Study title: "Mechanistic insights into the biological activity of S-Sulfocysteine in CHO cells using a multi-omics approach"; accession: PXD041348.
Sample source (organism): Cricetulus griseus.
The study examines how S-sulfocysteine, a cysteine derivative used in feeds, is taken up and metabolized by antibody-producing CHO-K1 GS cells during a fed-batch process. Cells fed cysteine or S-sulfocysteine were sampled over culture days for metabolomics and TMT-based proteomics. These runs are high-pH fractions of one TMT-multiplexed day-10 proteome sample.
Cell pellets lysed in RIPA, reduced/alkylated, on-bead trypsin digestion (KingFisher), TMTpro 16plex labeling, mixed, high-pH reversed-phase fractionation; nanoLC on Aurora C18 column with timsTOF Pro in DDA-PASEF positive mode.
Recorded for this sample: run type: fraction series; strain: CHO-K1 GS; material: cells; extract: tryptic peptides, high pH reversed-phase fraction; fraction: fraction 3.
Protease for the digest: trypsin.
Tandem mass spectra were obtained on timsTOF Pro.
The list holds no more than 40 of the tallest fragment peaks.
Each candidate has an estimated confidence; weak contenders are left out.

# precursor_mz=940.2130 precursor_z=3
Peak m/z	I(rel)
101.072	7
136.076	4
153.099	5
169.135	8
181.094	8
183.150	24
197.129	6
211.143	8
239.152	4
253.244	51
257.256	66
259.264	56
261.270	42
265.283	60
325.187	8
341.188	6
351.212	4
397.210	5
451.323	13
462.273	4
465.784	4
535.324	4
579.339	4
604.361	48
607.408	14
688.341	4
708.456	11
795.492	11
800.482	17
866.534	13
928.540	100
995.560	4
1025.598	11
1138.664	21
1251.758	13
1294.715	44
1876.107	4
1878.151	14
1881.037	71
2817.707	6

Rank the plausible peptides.
[TMTpro]-EAVPVQPILSSVPTTEASTGVK[TMTpro]
Est. probability: 0.90

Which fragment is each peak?
451.323 (y1); 607.408 (y3); 708.456 (y4); 795.492 (y5); 866.534 (y6); 995.560 (y7); 1294.715 (y10); 604.361 (b3); 800.482 (b5); 928.540 (b6); 1025.598 (b7); 1138.664 (b8); 1251.758 (b9); 325.187 (int PVQ); 535.324 (int PVQPI); 101.072 (immonium Q)

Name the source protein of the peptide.
Histone-lysine N-methyltransferase NSD3 (Nsd3, A0A8C2MMB9), residues 246 to 267.

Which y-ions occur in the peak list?
y1, y3, y4, y5, y6, y7 and y10.

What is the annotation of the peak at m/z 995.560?
Identity of m/z 995.560: y7 - the last 7 residues (EASTGVK), charge 1+.